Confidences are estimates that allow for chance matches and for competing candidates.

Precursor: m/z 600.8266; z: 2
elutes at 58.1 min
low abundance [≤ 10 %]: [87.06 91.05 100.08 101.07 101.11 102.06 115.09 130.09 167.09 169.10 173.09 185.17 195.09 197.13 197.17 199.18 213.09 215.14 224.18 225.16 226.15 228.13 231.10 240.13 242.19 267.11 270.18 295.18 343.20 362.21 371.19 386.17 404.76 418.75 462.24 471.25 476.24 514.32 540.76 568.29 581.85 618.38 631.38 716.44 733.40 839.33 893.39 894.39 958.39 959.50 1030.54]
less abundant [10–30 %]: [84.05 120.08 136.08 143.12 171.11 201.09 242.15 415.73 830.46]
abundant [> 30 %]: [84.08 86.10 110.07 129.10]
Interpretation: GLAEPDMLRKA [0.99]
Molecular formula: C51H89N15O16S
Monoisotopic mass: 1199.6332 Da
Bonds covered: 5 of 10
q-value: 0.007
Organism: Homo sapiens
Neutral mass: 1199.639 Da
Marked peaks: immonium E-18 84.05, immonium K-17 84.08, immonium L/I 86.10, immonium K 101.11, immonium E 102.06, a2 143.12, b2 171.11, b3 242.15, a4 343.20, b4 371.19, y7^2 415.73, y8-18^2 471.25, y5 618.38, y6 733.40, y7 830.46, y8 959.50, y9 1030.54

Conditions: The sample comes from Homo sapiens. These peptides were analyzed without prior protease digestion. Mass spectrometer Q Exactive HF, fragmentation HCD.